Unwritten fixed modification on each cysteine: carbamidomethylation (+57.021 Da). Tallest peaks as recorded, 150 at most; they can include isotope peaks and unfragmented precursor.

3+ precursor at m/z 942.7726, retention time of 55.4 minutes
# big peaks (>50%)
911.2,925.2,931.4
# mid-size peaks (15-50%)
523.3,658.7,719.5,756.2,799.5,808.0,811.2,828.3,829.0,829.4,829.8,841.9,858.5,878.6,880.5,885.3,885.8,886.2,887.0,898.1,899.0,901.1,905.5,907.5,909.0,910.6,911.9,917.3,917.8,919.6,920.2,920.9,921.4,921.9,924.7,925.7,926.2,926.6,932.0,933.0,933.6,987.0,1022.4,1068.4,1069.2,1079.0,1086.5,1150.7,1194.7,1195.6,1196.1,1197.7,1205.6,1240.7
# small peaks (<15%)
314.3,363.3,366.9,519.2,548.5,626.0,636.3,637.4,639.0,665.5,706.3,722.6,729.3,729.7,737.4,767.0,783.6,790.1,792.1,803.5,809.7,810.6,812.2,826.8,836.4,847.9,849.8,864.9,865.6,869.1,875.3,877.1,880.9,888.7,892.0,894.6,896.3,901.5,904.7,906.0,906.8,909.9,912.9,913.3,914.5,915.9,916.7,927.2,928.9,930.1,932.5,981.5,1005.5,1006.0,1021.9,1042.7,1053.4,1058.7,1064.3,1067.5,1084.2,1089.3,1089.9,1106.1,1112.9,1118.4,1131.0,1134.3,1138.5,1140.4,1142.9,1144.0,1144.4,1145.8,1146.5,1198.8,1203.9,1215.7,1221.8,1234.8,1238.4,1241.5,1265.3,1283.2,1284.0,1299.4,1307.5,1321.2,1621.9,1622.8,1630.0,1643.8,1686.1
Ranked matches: unassigned
Neutral mass: 2825.296 Da

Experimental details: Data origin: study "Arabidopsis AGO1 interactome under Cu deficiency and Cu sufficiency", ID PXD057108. Sample from Arabidopsis thaliana. The proteins had been digested by trypsin. The fragmentation method was CID, and the measurements were made on Orbitrap Fusion. Low-resolution MS/MS; allow 0.5 m/z on fragment masses.